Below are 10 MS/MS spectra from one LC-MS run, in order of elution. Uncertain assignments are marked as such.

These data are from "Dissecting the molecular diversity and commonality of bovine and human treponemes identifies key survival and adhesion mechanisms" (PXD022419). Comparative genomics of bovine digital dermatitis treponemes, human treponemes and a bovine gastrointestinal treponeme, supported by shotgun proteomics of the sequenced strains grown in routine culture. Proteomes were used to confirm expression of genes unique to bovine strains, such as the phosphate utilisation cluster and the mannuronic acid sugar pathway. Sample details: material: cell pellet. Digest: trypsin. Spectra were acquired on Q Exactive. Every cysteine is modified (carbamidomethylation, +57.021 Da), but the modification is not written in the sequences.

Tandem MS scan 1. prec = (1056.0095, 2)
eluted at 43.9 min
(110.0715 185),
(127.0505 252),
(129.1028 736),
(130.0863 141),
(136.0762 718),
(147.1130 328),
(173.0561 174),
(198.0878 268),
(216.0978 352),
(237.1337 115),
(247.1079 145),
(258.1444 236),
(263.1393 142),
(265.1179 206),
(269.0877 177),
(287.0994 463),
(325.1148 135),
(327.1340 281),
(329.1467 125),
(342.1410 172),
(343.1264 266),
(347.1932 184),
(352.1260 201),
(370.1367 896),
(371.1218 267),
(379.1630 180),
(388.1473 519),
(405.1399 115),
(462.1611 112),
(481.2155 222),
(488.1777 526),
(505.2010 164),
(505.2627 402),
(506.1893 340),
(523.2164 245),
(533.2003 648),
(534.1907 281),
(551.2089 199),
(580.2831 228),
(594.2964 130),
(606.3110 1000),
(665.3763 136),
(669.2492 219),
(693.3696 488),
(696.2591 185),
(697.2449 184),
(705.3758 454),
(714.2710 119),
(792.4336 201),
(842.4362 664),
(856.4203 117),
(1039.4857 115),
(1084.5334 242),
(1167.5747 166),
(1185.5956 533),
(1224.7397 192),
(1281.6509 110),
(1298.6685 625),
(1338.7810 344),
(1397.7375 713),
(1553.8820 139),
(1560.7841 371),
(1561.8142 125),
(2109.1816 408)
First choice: N(+0.98)GNTYYVLTNQHVTGTAEK
Confidence: 85%
Other candidates: NGN(+0.98)TYYVLTNQHVTGTAEK, 5%
Positional isomers that this scan does not fully resolve.
PTMs: deamidation on N1
Calculated mass: 2109.9967 Da
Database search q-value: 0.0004
Fragment ions for the leading candidate: y1 147.1130, y3 347.1932, y5 505.2627, y6 606.3110, y7 705.3758, y8 842.4362, y10 1084.5334, y11 1185.5956, y12 1298.6685, y13 1397.7375, y14 1560.7841, b2 173.0561, b3 287.0994, b4 388.1473, b5 551.2089, b6 714.2710, y1-18 129.1028, y1-17 130.0863, y2-18 258.1444, y11-18 1167.5747, y12-17 1281.6509, b3-18 269.0877, b4-18 370.1367, b4-17 371.1218, b5-18 533.2003, b5-17 534.1907, b6-18 696.2591, b6-17 697.2449, a5 523.2164, internal NT-18 198.0878, internal NT 216.0978, internal HV 237.1337, internal TY-18 247.1079, internal YV 263.1393, internal TY 265.1179, internal YY 327.1340, internal NTY 379.1630, internal TNQH 481.2155, H immonium 110.0715, Y immonium 136.0762

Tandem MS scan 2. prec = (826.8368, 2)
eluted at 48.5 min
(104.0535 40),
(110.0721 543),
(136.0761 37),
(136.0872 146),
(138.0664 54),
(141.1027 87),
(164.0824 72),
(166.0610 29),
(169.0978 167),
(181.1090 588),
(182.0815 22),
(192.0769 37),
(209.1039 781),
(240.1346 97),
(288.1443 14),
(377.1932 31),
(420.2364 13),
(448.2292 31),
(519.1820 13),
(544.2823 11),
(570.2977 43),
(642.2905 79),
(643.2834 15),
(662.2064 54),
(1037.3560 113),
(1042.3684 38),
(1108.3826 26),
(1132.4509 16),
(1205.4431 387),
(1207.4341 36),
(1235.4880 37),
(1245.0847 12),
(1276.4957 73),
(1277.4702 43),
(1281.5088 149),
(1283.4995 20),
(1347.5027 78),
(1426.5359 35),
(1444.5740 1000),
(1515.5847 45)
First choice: HAPAAPAPDMGGMGGMY with a sodium ion in place of a proton (+21.982 Da); the site is not settled
Confidence: 90%
Fragment ions: y1 182.0815, y10 1037.3560, y11 1108.3826, y12 1205.4431, y13 1276.4957, y14 1347.5027, y15 1444.5740, y16 1515.5847, b2 209.1039, b4 377.1932, b5 448.2292, y15-18 1426.5359, b3-18 288.1443, a2 181.1090, a5 420.2364, internal AP-28 141.1027, internal AP 169.0978, internal APA 240.1346, M immonium 104.0535, H immonium 110.0721, Y immonium 136.0761

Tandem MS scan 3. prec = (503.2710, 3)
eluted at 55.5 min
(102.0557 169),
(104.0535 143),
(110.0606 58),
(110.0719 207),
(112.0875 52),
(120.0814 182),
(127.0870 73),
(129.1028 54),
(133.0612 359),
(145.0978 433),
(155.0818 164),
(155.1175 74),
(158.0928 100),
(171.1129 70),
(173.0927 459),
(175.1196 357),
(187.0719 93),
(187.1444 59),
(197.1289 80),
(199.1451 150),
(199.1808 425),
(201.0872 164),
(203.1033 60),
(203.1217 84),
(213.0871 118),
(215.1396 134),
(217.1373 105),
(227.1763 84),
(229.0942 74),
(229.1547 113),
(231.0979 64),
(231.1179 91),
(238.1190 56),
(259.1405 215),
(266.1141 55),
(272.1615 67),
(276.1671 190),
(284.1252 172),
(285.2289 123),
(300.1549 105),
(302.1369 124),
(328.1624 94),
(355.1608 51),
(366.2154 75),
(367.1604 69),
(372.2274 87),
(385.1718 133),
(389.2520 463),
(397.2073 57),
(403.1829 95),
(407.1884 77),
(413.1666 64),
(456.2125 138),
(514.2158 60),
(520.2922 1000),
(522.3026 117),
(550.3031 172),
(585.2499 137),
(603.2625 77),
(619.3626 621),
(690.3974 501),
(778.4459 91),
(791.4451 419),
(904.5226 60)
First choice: ATETAEITAVMLTR selected as M+1
Confidence: 99%
PTMs: none
Calculated mass: 1505.7759 Da
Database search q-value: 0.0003
Fragment ions: y1 175.1196, y2 276.1671, y3 389.2520, y4 520.2922, y5 619.3626, y6 690.3974, y7 791.4451, y8 904.5226, b2 173.0927, b3 302.1369, b4 403.1829, b6 603.2625, y1-17 158.0928, y2-17 259.1405, y3-17 372.2274, b2-18 155.0818, b3-18 284.1252, b4-18 385.1718, b5-18 456.2125, b6-18 585.2499, a2 145.0978, internal AV 171.1129, internal IT-28 187.1444, internal IT-18 197.1289, internal AE 201.0872, internal TE-28 203.1033, internal VM-28 203.1217, internal TE-18 213.0871, internal IT 215.1396, internal TE 231.0979, internal VM 231.1179, internal TAV 272.1615, E immonium 102.0557, M immonium 104.0535, R-17 immonium 112.0875

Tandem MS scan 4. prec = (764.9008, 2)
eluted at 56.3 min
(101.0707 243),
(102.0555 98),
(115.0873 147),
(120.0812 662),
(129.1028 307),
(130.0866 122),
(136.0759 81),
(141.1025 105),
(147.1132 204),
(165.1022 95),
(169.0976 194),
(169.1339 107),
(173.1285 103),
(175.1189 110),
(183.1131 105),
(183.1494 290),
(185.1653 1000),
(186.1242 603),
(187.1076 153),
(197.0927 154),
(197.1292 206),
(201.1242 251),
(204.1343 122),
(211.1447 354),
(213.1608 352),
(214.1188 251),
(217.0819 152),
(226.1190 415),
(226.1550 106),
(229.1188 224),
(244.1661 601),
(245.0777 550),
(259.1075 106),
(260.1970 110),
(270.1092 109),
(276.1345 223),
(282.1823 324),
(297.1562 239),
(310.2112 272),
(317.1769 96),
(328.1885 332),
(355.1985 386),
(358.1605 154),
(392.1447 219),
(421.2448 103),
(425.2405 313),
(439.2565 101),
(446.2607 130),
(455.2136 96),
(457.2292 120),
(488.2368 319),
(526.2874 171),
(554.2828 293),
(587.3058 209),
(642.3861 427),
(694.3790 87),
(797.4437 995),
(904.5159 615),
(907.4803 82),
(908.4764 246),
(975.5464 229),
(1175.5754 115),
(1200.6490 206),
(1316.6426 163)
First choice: NVDPQAPLSEAFLK
Confidence: 90%
PTMs: none
Calculated mass: 1527.7933 Da
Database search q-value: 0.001
Fragment ions: y1 147.1132, y2 260.1970, y6 694.3790, y8 904.5159, y9 975.5464, y11 1200.6490, b2 214.1188, y1-18 129.1028, y1-17 130.0866, b2-17 197.0927, a2 186.1242, internal APL 282.1823, internal PQA 297.1562, Q immonium 101.0707, E immonium 102.0555, F immonium 120.0812

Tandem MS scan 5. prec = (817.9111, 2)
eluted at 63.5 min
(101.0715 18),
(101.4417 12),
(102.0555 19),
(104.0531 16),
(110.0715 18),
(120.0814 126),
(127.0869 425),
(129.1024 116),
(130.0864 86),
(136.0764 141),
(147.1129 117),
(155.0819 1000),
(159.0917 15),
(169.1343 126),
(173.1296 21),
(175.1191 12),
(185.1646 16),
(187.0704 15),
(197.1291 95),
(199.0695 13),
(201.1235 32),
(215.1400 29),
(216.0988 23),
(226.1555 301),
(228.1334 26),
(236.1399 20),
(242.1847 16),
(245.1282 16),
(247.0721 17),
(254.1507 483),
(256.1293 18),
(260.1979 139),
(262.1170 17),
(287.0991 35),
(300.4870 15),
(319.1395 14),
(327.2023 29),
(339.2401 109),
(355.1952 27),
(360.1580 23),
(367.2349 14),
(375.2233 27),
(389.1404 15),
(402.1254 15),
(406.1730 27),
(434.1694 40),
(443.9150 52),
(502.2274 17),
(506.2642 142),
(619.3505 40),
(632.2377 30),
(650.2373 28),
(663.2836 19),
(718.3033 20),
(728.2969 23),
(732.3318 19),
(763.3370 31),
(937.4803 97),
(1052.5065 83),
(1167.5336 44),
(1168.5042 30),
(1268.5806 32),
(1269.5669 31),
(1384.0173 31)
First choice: GPVITDN(+0.98)GNFIMDIK
Confidence: 99%
PTMs: deamidation on N7
Calculated mass: 1633.8022 Da
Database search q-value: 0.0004
Fragment ions: y1 147.1129, y2 260.1979, y3 375.2233, y4 506.2642, y5 619.3505, y8 937.4803, y9 1052.5065, y10 1167.5336, y11 1268.5806, b2 155.0819, b3 254.1507, b4 367.2349, y1-18 129.1024, y1-17 130.0864, y2-18 242.1847, b3-18 236.1399, a2 127.0869, a3 226.1555, a4 339.2401, internal PV-28 169.1343, internal PV 197.1291, internal IT 215.1400, internal NF 262.1170, internal N(+0.98)GN 287.0991, internal GNF 319.1395, internal IMD 360.1580, internal DN(+0.98)GN 402.1254, internal N(+0.98)GNF 434.1694, M immonium 104.0531, F immonium 120.0814

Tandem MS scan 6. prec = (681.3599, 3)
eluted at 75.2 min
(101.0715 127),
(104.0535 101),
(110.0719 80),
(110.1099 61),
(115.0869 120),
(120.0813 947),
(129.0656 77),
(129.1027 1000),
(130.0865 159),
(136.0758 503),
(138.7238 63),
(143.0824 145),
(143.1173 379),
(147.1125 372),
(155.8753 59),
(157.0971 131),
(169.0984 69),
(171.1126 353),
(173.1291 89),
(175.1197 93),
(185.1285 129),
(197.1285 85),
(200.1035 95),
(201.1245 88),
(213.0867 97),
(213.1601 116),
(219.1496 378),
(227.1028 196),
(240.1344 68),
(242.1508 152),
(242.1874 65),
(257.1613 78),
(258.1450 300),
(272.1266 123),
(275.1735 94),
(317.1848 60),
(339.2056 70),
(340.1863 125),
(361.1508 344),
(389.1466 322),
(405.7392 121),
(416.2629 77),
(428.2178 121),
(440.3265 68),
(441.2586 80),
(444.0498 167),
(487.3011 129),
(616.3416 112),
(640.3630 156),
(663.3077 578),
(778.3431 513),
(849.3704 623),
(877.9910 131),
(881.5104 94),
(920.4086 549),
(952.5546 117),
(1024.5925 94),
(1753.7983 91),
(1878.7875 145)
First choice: VGVGDVLIGAAAVAADYN(-17.03)GAQK
Confidence: 70%
Fragment ions: y1 147.1125, y2 275.1735, y6 663.3077, y7 778.3431, y8 849.3704, y9 920.4086, b2 157.0971, b5 428.2178, b7 640.3630, b10 881.5104, b11 952.5546, y1-17 130.0865, y2-18 257.1613, y2-17 258.1450, a2 129.1027, internal AA-28 115.0869, internal GA 129.0656, internal AA 143.0824, internal IG-28 143.1173, internal IG 171.1126, internal AQ 200.1035, internal VL 213.1601, internal IGA 242.1508, internal VGD 272.1266, internal YN(-17.03)GA 389.1466, Q immonium 101.0715, Y immonium 136.0758

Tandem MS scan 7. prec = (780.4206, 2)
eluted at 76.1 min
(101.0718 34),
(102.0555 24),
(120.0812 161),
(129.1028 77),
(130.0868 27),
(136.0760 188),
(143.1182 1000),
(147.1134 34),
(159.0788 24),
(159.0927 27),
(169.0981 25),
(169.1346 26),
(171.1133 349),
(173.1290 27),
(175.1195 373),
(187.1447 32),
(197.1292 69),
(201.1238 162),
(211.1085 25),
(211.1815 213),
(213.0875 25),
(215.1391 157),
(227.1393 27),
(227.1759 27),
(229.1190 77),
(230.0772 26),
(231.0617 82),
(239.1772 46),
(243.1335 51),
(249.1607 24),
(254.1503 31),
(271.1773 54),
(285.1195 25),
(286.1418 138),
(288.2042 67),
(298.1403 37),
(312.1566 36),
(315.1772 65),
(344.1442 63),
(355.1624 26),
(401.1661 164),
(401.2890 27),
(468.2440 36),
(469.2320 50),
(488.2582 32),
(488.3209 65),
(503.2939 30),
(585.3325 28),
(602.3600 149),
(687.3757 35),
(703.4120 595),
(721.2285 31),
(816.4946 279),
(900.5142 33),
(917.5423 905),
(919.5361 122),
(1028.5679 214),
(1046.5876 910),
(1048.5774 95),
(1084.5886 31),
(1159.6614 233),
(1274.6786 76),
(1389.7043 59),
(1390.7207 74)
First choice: GIN(+0.98)DLETLTNSLLR
Confidence: 99%
PTMs: deamidation on N3
Calculated mass: 1558.8203 Da
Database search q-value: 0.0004
Fragment ions: y1 175.1195, y2 288.2042, y3 401.2890, y4 488.3209, y5 602.3600, y6 703.4120, y7 816.4946, y8 917.5423, y9 1046.5876, y10 1159.6614, b2 171.1133, b3 286.1418, b4 401.1661, y2-17 271.1773, y5-17 585.3325, y8-17 900.5142, y9-18 1028.5679, a2 143.1182, internal SL-28 173.1290, internal TL-28 187.1447, internal TL-18 197.1292, internal SL 201.1238, internal TL 215.1391, internal LL 227.1759, internal IN(+0.98) 229.1190, internal N(+0.98)D 231.0617, internal LE 243.1335, internal IN(+0.98)D 344.1442, E immonium 102.0555

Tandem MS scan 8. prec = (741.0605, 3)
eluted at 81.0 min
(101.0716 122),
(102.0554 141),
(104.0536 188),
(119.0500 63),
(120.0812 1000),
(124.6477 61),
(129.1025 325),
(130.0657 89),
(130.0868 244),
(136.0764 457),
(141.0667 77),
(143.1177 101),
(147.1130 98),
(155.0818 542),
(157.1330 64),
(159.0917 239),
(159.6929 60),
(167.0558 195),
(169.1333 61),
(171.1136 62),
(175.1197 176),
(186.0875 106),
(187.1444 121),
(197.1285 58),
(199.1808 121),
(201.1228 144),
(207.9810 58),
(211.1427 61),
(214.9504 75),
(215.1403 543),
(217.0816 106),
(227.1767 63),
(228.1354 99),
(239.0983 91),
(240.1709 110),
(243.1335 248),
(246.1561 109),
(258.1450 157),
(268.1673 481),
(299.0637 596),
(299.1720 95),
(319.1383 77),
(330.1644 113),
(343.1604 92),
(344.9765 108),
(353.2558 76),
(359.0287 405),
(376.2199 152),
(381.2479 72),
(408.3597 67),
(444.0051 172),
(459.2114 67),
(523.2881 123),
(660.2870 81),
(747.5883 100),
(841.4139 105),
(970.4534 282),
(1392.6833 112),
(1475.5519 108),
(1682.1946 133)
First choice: LESELNAIPGIIENGFFTQK selected as M+1
Confidence: 90%
PTMs: none
Calculated mass: 2219.1474 Da
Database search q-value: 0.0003
Fragment ions: y1 147.1130, y3 376.2199, y4 523.2881, y7 841.4139, y8 970.4534, b2 243.1335, b3 330.1644, b4 459.2114, y1-18 129.1025, y1-17 130.0868, y2-17 258.1450, a2 215.1403, internal IPG 268.1673, internal LNA 299.1720, internal NGF 319.1383, internal IPGI 381.2479, Q immonium 101.0716, E immonium 102.0554, F immonium 120.0812

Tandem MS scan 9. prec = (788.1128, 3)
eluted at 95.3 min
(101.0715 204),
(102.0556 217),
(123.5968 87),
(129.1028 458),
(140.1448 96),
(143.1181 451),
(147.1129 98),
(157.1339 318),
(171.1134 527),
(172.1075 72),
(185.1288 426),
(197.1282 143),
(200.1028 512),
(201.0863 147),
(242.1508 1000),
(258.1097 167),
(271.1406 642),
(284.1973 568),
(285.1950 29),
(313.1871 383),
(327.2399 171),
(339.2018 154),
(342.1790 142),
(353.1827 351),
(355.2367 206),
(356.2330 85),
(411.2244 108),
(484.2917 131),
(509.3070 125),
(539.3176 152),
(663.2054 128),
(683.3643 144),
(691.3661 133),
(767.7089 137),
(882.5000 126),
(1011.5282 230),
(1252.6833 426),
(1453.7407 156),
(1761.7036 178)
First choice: IGIAAQALGLAEGAIEETIKYTK selected as M+2
Confidence: 90%
PTMs: none
Calculated mass: 2359.2999 Da
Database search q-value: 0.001
Fragment ions: y1 147.1129, y3 411.2244, y4 539.3176, y7 882.5000, y8 1011.5282, y11 1252.6833, y12^2+ 691.3661, b2 171.1134, b3 284.1973, b4 355.2367, y1-18 129.1028, a2 143.1181, a4 327.2399, internal GIA 242.1508, internal AEG 258.1097, internal AAQ 271.1406, internal QAL 313.1871, internal AAQA 342.1790, Q immonium 101.0715, E immonium 102.0556

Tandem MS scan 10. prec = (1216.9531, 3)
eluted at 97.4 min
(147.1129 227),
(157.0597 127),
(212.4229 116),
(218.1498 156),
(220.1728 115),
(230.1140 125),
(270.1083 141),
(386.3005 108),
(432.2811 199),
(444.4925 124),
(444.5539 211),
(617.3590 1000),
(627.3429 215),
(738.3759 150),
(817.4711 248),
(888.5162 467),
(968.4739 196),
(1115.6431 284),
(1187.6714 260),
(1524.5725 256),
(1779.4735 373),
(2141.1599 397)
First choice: QLNTGIETQAASVAQSSSSIEEMVAN(+0.98)IASIGQTLAK
Confidence: 25%
Other candidates: QLNTGIETQAASVAQSSSSIEEMVANIASIGQTLAK selected as M+1, 10%; QLNTGIETQAASVAQ(+0.98)SSSSIEEMVANIASIGQTLAK, 10%; QLNTGIETQ(+0.98)AASVAQSSSSIEEMVANIASIGQTLAK, 10%
The extra dalton could be deamidation or an isotope peak.
Fragment ions for the leading candidate: y1 147.1129, y2 218.1498, y4 432.2811, y6 617.3590, y8 817.4711, y9 888.5162, y12 1187.6714, b6 627.3429, b7-18 738.3759, b9-17 968.4739, internal TQ 230.1140